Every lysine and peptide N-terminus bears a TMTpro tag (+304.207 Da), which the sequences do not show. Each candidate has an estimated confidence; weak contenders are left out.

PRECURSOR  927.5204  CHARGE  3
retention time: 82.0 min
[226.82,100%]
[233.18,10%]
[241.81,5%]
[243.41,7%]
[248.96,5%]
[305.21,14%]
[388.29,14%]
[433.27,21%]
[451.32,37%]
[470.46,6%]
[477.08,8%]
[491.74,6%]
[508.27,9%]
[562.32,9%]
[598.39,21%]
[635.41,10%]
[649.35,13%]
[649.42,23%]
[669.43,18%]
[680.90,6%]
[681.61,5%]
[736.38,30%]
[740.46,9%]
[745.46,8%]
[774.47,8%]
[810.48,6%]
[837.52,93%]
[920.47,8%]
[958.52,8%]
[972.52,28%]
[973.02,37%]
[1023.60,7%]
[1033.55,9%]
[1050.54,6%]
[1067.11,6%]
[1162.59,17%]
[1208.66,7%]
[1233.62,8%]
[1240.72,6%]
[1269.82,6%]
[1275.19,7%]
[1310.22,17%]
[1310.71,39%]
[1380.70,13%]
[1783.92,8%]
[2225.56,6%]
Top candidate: QESSPSLEAFMKPAAFK (confident, 99%)
Mods: only the fixed ones
Elemental formula: C108[13C]21H205N23[15N]6O35S
Monoisotopic mass: 2779.5400 Da
Error: -0.2 ppm
Matched intensity: 55%
Bonds covered: 15 of 16
Protein: Uncharacterized protein (Bd2871, Q6MJB0)
Residues: 76-92
Protein's organism: Bdellovibrio bacteriovorus
Order taken from the database: P5-S6
What each peak is: 305.21 [cleaved tag], 433.27 [b1], 451.32 [y1], 562.32 [b2], 598.39 [y2], 635.41 [y6++], 649.35 [b3], 669.43 [y3], 736.38 [b4], 740.46 [y4], 774.47 [y8++], 837.52 [y5], 920.47 [b6], 972.52 [b12++], 973.02 [b12++ 13C], 1033.55 [b7], 1162.59 [b8], 1233.62 [b9], 1269.82 [y6], 1380.70 [b10]

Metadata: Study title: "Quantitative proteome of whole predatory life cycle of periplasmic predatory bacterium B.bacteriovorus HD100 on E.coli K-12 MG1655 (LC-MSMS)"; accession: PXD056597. The analysed material came from Bdellovibrio bacteriovorus HD100. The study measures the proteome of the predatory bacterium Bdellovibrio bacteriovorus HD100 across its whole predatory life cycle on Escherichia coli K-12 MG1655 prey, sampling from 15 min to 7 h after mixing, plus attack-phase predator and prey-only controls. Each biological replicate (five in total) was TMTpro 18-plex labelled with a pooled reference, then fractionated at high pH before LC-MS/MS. Sample details: strain: HD100 and K-12 MG1655; material: cell pellet; genotype: wild type; medium: Ca/HEPES buffer. Proteins were proteolysed with trypsin. Instrument | Orbitrap Fusion Lumos.